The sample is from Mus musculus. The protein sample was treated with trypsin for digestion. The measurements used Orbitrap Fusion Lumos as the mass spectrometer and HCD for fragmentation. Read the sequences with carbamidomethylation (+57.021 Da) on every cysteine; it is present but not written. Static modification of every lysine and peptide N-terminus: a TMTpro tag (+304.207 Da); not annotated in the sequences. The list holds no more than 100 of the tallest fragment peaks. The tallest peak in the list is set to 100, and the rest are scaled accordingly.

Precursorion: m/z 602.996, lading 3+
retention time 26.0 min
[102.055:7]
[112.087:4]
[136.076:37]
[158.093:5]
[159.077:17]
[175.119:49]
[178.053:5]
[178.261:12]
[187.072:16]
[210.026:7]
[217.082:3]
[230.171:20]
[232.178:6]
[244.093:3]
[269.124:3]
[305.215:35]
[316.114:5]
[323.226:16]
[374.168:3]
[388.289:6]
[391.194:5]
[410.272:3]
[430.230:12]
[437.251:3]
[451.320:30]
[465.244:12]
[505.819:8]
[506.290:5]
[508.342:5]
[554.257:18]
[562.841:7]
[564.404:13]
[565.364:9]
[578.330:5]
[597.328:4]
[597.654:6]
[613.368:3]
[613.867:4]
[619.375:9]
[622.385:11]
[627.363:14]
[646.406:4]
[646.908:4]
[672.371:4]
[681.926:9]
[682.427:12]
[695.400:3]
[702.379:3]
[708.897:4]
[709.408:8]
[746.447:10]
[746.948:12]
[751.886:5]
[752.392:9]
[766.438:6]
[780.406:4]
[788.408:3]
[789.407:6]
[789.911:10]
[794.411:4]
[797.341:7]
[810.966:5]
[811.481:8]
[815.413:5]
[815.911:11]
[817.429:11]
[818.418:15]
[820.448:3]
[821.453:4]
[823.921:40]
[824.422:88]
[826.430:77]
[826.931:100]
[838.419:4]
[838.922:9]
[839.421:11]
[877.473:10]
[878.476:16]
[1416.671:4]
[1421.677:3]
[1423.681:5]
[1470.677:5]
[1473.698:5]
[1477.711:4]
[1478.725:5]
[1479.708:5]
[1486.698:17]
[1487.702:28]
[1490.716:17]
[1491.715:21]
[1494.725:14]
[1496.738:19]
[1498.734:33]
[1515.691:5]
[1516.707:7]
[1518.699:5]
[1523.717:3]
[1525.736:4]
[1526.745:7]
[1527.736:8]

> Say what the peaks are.
175.12 y1, 391.19 y3, 554.26 y4, 797.34 y6, 465.24 b1, 578.33 b2, 505.82 b3 2+, 562.84 b4 2+, 627.36 b5 2+, 708.90 b6 2+, 158.09 y1-NH3, 374.17 y3-NH3, 437.25 a1, 102.06 imm(E), 112.09 imm(R-NH3), 136.08 imm(Y), 305.22 tag ion

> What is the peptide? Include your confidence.
CLKNEYSER - 99%

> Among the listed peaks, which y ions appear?
y1, y3, y4 and y6.

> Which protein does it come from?
COX assembly mitochondrial protein 2 homolog (Cmc2, Q8K199), residues 47 to 55.